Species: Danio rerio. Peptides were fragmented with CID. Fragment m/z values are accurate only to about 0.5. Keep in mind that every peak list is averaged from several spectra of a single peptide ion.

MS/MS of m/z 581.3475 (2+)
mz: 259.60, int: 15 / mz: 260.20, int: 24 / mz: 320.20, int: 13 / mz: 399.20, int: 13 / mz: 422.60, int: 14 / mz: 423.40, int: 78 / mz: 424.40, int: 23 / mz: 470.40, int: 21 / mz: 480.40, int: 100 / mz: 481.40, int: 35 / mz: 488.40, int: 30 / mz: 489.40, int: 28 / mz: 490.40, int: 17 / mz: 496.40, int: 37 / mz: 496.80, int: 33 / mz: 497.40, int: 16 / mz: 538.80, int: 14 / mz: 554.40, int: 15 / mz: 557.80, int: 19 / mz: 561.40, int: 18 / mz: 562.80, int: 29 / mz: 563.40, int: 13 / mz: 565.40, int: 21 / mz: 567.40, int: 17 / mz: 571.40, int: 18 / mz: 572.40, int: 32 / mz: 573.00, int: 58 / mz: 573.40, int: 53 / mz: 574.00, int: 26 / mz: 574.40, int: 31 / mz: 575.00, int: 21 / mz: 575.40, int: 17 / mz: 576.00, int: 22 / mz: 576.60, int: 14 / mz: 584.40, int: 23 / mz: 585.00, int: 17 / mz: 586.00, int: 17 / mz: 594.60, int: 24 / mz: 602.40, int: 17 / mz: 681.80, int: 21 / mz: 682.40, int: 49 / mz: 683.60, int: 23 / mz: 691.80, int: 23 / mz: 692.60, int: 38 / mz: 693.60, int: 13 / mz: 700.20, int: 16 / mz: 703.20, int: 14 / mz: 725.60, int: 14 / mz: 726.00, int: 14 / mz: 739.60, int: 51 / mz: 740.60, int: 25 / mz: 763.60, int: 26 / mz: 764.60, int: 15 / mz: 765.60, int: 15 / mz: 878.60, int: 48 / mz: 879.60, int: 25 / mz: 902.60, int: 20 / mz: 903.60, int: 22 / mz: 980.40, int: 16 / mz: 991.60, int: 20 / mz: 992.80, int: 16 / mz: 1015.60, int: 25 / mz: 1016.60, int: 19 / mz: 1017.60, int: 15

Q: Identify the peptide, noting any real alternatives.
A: GLIDALVGYIK
P(correct): 99%
Next best: none in contention

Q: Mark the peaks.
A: {"260.20": "y2", "423.40": "y3", "480.40": "y4", "692.60": "y6", "763.60": "y7", "878.60": "y8", "991.60": "y9", "496.40": "y9^2", "399.20": "b4", "470.40": "b5", "682.40": "b7", "739.60": "b8", "902.60": "b9", "1015.60": "b10", "565.40": "b6-H2O", "572.40": "precursor-H2O^2", "424.40": "y3 M+1", "481.40": "y4 M+1", "683.60": "b7 M+1", "693.60": "y6 M+1", "740.60": "b8 M+1", "764.60": "y7 M+1", "879.60": "y8 M+1", "1016.60": "b10 M+1"}